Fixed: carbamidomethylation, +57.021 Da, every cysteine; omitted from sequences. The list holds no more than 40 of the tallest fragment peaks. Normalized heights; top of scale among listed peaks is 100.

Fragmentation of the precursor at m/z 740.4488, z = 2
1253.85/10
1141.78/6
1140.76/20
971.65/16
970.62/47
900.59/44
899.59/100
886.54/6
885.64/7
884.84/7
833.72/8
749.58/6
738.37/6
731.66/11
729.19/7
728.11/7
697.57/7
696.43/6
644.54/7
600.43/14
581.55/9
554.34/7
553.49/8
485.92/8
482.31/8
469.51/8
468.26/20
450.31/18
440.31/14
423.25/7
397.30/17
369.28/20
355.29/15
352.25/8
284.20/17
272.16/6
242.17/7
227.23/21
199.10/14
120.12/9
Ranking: {"ILLGLAPTTPVTQR": "very likely"}
Chemical formula: C67H118N18O19 | Precursor mass error: +0.7 ppm | Share of listed intensity explained: 64% | Precursor neutral mass: 1478.883 Da
Explained peaks:
227.23 → b2
369.28 → a4
397.30 → b4
450.31 → y8^2
482.31 → a5
485.92 → y9^2
553.49 → a6
581.55 → b6
600.43 → y5
731.66 → p-18^2
899.59 → y8
900.59 → y8+i
970.62 → y9
971.65 → y9+i
1140.76 → y11
1141.78 → y11+i
1253.85 → y12

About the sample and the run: Sample origin: Toxoplasma gondii. The peptides come from proteins digested with trypsin. Tandem mass spectra were obtained on Orbitrap Eclipse. Fragment tolerance: 0.5 m/z.